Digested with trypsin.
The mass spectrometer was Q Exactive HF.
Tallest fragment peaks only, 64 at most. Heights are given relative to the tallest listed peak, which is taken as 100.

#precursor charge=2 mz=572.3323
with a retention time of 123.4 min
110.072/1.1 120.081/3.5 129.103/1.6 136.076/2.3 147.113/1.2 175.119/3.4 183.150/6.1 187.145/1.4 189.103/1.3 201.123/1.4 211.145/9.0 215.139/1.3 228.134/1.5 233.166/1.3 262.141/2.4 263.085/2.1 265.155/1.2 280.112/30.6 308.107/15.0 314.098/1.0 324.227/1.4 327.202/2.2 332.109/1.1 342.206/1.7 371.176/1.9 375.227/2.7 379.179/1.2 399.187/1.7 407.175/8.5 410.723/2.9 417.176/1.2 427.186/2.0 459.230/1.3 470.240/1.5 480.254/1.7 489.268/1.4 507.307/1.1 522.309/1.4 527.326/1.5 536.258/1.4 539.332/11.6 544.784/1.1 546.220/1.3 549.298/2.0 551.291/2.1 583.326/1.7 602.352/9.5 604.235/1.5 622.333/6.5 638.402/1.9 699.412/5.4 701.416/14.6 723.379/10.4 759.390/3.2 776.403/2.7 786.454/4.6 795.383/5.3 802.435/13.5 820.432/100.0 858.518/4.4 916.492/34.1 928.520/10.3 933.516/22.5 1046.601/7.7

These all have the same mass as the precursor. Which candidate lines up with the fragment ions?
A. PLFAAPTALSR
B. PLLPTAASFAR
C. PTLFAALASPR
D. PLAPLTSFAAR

Option: B; peptide: PLLPTAASFAR. Ion matches (b and y): 5 for A, 11 for B, 2 for C and 5 for D.

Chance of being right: 99%
Peaks accounted for: 120.081 is immonium F; 175.119 is y1; 183.150 is a2; 211.145 is b2; 324.227 is b3; 410.723 is y8²⁺; 480.254 is y4; 551.291 is y5; 622.333 is y6; 723.379 is y7; 820.432 is y8; 916.492 is y9-NH3; 933.516 is y9; 1046.601 is y10